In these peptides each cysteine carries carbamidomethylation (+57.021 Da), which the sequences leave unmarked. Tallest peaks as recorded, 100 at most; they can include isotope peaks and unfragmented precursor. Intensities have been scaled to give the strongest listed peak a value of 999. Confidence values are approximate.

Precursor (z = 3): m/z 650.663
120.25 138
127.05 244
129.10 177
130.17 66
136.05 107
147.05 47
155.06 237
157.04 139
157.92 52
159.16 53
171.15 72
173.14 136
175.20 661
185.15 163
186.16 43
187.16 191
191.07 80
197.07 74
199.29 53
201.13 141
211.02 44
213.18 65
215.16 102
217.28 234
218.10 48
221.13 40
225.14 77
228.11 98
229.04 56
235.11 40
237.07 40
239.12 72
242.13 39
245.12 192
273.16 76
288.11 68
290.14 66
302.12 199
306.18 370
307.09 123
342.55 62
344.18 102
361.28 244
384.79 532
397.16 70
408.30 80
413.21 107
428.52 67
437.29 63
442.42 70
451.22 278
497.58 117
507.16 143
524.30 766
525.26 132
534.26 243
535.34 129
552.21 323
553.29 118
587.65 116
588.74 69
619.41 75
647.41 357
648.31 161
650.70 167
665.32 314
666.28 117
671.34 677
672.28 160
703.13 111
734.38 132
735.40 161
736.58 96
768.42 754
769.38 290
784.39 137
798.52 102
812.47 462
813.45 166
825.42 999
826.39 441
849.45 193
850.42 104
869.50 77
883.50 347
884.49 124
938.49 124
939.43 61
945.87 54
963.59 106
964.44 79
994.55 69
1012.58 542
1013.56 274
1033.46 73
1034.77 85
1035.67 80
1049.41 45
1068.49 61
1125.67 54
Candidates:
1) DVVHTLFAEIGPFYADR (99%)
Monoisotopic mass: 1948.9683 Da
Intensity explained: 64%
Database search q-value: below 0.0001
Protein: Large ribosomal subunit protein bL17 (rplQ, A0QSL9)
Residues: 74-90
Precursor neutral mass: 1948.967 Da
Residues the ladder does not order: D1-V2, V3-H4
Explained peaks: 120.25 Imm-F, 136.05 Imm-Y, 175.20 y1, 187.16 a2, 197.07 b2-H2O, 215.16 b2, 273.16 y2-NH3, 290.14 y2, 344.18 y3-NH3, 361.28 y3, 384.79 y6^2, 413.21 y7^2, 442.42 b8^2, 451.22 b4, 507.16 b9^2 or y4-NH3, 524.30 y4, 525.26 y4 isotope, 534.26 y9^2 or b5-H2O, 552.21 b5, 553.29 b5 isotope, 647.41 b6-H2O, 648.31 b6-H2O isotope, 665.32 b6, 666.28 b6 isotope, 671.34 y5, 672.28 y5 isotope, 768.42 y6, 769.38 y6 isotope, 812.47 b7, 813.45 b7 isotope, 825.42 y7, 826.39 y7 isotope, 883.50 b8, 884.49 b8 isotope, 938.49 y8, 939.43 y8 isotope, 994.55 b9-H2O, 1012.58 b9, 1013.56 b9 isotope, 1125.67 b10

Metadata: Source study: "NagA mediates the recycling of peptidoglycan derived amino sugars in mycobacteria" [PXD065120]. The analysed material came from Mycolicibacterium smegmatis. Proteins were digested with trypsin. Note that the instrument was Orbitrap Fusion. MS2 resolution: low (0.5 m/z tolerance).